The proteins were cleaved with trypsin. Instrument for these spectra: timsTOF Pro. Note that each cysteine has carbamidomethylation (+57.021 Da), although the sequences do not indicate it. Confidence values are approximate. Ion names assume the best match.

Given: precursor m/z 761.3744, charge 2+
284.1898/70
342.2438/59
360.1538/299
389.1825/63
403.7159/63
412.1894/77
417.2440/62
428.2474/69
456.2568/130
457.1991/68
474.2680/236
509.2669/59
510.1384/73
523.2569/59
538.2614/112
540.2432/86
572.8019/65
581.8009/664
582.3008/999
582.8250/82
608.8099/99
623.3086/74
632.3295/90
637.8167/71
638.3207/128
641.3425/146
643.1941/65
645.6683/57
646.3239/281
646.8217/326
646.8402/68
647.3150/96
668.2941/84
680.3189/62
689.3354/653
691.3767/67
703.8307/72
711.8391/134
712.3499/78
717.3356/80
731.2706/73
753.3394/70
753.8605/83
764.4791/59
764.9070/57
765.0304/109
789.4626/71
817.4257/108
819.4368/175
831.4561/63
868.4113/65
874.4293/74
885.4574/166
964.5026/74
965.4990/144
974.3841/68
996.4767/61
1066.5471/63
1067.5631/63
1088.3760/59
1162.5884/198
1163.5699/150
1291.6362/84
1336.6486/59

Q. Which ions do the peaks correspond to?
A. 581.8009 -> y9²⁺ | 689.3354 -> y5 | 646.8217 -> y10²⁺ iso1 | 360.1538 -> b3 | 646.3239 -> y10²⁺ | 474.2680 -> internal PTFK | 1162.5884 -> y9 | 711.8391 -> y11²⁺ | 817.4257 -> y6 | 540.2432 -> b5-H2O | 1291.6362 -> y10 | 964.5026 -> y7 | 572.8019 -> y9-H2O²⁺ | 389.1825 -> y3-NH3

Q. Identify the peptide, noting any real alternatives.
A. VMEPTFKPWQMK
Posterior probability: 0.99
Lower-ranked matches: none in contention

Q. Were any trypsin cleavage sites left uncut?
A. There are none.

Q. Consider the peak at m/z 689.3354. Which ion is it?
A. At m/z 689.3354: y5, corresponding to the last 5 residues (PWQMK), charge 1+.

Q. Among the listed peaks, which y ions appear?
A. y5, y6, y7, y9, y10 and y11.

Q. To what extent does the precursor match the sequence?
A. Theoretical m/z 761.3833; mass error -11.6 ppm.